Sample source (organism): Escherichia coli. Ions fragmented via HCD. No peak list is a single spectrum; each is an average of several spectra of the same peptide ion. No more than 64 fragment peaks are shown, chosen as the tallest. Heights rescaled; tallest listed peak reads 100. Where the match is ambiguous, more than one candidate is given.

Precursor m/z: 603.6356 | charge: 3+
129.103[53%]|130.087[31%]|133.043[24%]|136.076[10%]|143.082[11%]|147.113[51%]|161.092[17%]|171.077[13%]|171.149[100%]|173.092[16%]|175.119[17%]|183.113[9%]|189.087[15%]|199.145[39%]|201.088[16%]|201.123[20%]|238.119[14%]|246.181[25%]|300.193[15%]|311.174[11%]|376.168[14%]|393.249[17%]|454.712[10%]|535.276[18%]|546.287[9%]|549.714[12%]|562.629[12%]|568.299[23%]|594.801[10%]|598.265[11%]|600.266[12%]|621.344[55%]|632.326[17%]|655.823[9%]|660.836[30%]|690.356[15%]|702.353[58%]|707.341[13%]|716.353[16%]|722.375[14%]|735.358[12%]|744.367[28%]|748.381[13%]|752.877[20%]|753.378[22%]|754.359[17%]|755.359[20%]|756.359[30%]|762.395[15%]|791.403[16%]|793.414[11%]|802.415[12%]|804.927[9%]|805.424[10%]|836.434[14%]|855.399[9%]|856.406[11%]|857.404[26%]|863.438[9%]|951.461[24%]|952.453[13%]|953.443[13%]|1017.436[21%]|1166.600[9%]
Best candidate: VVM(ox)T(ac)GPSKDNTPMFVK, probability 0.99
Mods: oxidation on M3 and acetylation on T4
Assigned peaks:
129.103[53%] <y1-H2O>|130.087[31%] <y1-NH3>|133.043[24%] <unknown>|136.076[10%] <unknown>|143.082[11%] <unknown>|147.113[51%] <y1>|161.092[17%] <unknown>|171.077[13%] <unknown>|171.149[100%] <a2>|173.092[16%] <unknown>|175.119[17%] <unknown>|183.113[9%] <unknown>|189.087[15%] <unknown>|199.145[39%] <b2>|201.088[16%] <unknown>|201.123[20%] <unknown>|238.119[14%] <unknown>|246.181[25%] <y2>|300.193[15%] <unknown>|311.174[11%] <y5^2>|376.168[14%] <internal PMF>|393.249[17%] <y3>|454.712[10%] <unknown>|535.276[18%] <unknown>|546.287[9%] <unknown>|549.714[12%] <unknown>|562.629[12%] <unknown>|568.299[23%] <unknown>|594.801[10%] <unknown>|598.265[11%] <unknown>|600.266[12%] <unknown>|621.344[55%] <y5>|632.326[17%] <y11^2>|655.823[9%] <unknown>|660.836[30%] <y12^2>|690.356[15%] <unknown>|702.353[58%] <unknown>|707.341[13%] <unknown>|716.353[16%] <unknown>|722.375[14%] <unknown>|735.358[12%] <unknown>|744.367[28%] <unknown>|748.381[13%] <unknown>|752.877[20%] <unknown>|753.378[22%] <unknown>|754.359[17%] <unknown>|755.359[20%] <unknown>|756.359[30%] <unknown>|762.395[15%] <unknown>|791.403[16%] <unknown>|793.414[11%] <unknown>|802.415[12%] <unknown>|804.927[9%] <unknown>|805.424[10%] <unknown>|836.434[14%] <y7>|855.399[9%] <unknown>|856.406[11%] <unknown>|857.404[26%] <unknown>|863.438[9%] <unknown>|951.461[24%] <y8>|952.453[13%] <y8 iso1>|953.443[13%] <y8 iso2>|1017.436[21%] <unknown>|1166.600[9%] <y10>